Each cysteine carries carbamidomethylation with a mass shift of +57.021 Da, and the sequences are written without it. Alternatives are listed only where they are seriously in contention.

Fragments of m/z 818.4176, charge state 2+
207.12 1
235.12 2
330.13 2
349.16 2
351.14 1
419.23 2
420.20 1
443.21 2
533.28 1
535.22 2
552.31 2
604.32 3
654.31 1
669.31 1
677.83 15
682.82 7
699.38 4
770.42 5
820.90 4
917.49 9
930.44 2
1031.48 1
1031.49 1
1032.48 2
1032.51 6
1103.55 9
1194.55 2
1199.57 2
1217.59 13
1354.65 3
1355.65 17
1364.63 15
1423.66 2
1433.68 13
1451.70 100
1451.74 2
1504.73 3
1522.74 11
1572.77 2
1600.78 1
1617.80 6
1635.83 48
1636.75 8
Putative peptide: LAPHNADFAFTLYR - near certain
Mods: none | Formula: C77H110N20O20 | Error: +0.1 ppm | Cleavages seen: 10 of 13 | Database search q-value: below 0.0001 | Protein match: Alpha-1-antiproteinase-like protein (antiprot1, A0A8C7PFG9) | Neutral mass: 1634.821 Da
Interpreted peaks: y12 1451.70 | precursor 1635.83 | y11++ 677.83 | y12-H2O 1433.68 | y10 1217.59 | y13 1522.74 | y7 917.49 | y9 1103.55 | y8 1032.51 | y6 770.42 | y5 699.38 | y11 1354.65 | y13-H2O 1504.73 | b6 604.32 | internal-PH 235.12 | b4 419.23 | internal-PHNAD 535.22 | y4 552.31 | internal-PHN 349.16 | y10-H2O 1199.57 | y11-NH3++ 669.31 | b5 533.28 | internal-APHN 420.20 | internal-PH-CO 207.12

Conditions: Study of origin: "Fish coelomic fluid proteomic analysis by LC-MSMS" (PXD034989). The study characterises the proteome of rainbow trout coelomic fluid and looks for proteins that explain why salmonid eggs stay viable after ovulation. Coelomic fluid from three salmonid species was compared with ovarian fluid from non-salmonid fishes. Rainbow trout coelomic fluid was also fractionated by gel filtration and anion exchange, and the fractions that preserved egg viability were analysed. Digestion was done with trypsin. MS/MS acquired on timsTOF Pro.